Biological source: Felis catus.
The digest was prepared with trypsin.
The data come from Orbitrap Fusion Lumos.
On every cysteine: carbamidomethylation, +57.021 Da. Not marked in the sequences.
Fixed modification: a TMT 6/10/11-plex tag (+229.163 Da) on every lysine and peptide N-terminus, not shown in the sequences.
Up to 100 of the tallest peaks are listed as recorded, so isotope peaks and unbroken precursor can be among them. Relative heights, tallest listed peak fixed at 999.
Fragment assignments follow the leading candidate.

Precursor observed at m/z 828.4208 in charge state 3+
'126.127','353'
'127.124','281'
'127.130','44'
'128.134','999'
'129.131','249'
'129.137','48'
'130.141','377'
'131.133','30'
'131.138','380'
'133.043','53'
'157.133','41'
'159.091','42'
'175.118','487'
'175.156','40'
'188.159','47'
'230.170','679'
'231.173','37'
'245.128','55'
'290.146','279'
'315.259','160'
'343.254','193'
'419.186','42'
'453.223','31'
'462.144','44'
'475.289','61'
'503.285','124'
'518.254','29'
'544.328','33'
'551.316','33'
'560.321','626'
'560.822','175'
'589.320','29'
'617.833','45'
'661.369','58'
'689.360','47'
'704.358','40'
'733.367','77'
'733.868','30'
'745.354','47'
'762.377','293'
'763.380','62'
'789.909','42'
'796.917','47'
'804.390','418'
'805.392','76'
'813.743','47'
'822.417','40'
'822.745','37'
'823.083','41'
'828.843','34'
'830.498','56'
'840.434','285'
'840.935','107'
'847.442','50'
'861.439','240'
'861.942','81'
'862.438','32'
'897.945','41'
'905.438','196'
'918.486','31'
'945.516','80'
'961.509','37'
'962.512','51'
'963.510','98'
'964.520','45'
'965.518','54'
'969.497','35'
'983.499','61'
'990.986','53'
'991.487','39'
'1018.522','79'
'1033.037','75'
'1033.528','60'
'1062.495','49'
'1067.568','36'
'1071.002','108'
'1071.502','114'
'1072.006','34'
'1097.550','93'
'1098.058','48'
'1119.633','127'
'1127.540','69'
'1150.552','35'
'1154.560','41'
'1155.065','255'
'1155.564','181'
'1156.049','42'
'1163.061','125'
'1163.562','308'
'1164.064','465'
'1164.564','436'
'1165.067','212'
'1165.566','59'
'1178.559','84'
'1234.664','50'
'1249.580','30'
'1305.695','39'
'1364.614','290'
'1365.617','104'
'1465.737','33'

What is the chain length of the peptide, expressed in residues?
Length: 16 residues.

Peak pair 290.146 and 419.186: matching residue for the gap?
Between the peaks lies a gap of 129.040, matching glutamate (E), for which the residue mass is 129.043.

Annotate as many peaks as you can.
y1 +R = 175.118, y2 +D = 290.146, y3 +E = 419.186, y4 +V = 518.254, y6 +PF = 762.377, y7 +K = 1119.633, y7^2 = 560.321, y8 +D = 1234.664, y8^2 = 617.833, y9 +A = 1305.695, y10 +C = 1465.737, y10^2 = 733.367, y11^2 +L = 789.909, y12^2 +T = 840.434, y13^2 +D = 897.945, y14^2 +W = 990.986, y15^2 +C = 1071.002, b1 +L = 343.254, b2 +C = 503.285, b3 +W = 689.360, b4 +D = 804.390, b5 +T = 905.438, b6 +L = 1018.522, b7 +C = 1178.559, b8 +A = 1249.580, b9 +D = 1364.614, b10^2 +K = 861.439, b12^2 +PF = 983.499, b13^2 +V = 1033.037, b14^2 +E = 1097.550, b15^2 +D = 1155.065, y6-NH3 = 745.354, y7-H2O^2 = 551.316, y15-NH3^2 = 1062.495, a1 = 315.259, a2 = 475.289, a3 = 661.369, a7 = 1150.552, parent-H2O^3 = 822.417, internal PF = 245.128, internal CWD = 462.144, internal ADK = 544.328, internal CADK = 704.358, imm C(cam) = 133.043, imm W = 159.091, whole tag = 230.170, reporter = 126.127, reporter = 127.124, reporter = 127.130, reporter = 128.134, reporter = 129.131, reporter = 129.137, reporter = 130.141, reporter = 131.133, reporter = 131.138, whole tag isotope = 231.173, y7^2 isotope = 560.822, y10^2 isotope = 733.868, y6 isotope = 763.380, b4 isotope = 805.392, parent-H2O^3 isotope = 822.745, parent-H2O^3 2nd isotope = 823.083, y12^2 isotope = 840.935, b10^2 isotope = 861.942, b10^2 2nd isotope = 862.438, y14^2 isotope = 991.487, y15^2 isotope = 1071.502, y15^2 2nd isotope = 1072.006, b14^2 isotope = 1098.058, b15^2 isotope = 1155.564, b9 isotope = 1365.617

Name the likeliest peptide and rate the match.
LCWDTLCADKPFVEDR (99%)

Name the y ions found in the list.
y1, y2, y3, y4, y6, y7, y8, y9, y10, y11, y12, y13, y14 and y15.